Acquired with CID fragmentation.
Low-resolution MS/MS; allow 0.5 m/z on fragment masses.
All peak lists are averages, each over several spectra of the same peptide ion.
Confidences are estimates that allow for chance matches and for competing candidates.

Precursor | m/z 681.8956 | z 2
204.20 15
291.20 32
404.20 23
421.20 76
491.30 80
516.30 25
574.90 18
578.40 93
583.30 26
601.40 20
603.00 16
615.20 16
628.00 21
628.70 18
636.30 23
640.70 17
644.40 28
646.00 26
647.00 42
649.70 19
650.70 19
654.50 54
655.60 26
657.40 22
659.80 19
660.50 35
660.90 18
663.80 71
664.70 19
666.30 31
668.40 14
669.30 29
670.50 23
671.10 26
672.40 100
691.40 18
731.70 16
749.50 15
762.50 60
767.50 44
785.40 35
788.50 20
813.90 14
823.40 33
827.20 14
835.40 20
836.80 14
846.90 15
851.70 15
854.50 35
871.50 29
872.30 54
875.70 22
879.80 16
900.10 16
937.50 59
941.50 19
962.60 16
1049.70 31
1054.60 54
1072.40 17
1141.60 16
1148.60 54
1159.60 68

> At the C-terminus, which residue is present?
Lysine, written K.

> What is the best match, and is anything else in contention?
TIVSSLALSSISGK - 99%

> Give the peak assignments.
204.20	y2
291.20	y3
404.20	y4
491.30	y5
578.40	y6
691.40	y7
762.50	y8
875.70	y9
962.60	y10
1049.70	y11
1148.60	y12
574.90	y12^2+
601.40	b6
672.40	b7
785.40	b8
1159.60	b12
583.30	b6-H2O
767.50	b8-H2O
854.50	b9-H2O
941.50	b10-H2O
1054.60	b11-H2O
1141.60	b12-H2O

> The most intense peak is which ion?
The ion at m/z 672.40 is b7, corresponding to the first 7 residues (TIVSSLA), charge 1+.

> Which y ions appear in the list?
y2, y3, y4, y5, y6, y7, y8, y9, y10, y11 and y12.

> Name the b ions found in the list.
b6, b7, b8 and b12.